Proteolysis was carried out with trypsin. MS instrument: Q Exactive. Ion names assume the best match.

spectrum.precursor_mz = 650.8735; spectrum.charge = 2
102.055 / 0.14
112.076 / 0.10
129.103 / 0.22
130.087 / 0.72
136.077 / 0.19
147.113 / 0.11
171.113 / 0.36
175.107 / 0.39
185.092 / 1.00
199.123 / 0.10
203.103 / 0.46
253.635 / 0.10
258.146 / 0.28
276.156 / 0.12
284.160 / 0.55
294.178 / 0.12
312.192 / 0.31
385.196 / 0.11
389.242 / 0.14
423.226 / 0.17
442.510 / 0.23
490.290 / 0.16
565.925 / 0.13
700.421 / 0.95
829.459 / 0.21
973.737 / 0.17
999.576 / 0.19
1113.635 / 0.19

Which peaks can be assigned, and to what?
147.11 (y1 +K), 276.16 (y2 +E), 389.24 (y3 +L), 490.29 (y4 +T), 700.42 (y6 +PL), 829.46 (y7 +E), 999.58 (y9 +AV), 203.10 (b2 +TT), 129.10 (y1-H2O), 130.09 (y1-NH3), 258.15 (y2-H2O), 185.09 (b2-H2O), 284.16 (b3-H2O), 175.11 (a2), 171.11 (internal VA), 312.19 (internal PLT), 102.06 (imm. E)

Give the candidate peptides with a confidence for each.
  TTVAVEPLTLEK: 0.99

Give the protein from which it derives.
SCP domain-containing protein (HMPREF9195_00372, A0AA87NRP1, Treponema medium), residues 99 to 110.

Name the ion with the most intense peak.
That's b2-H2O at m/z 185.092, in other words the first 2 residues (TT), charge 1+ after loss of water.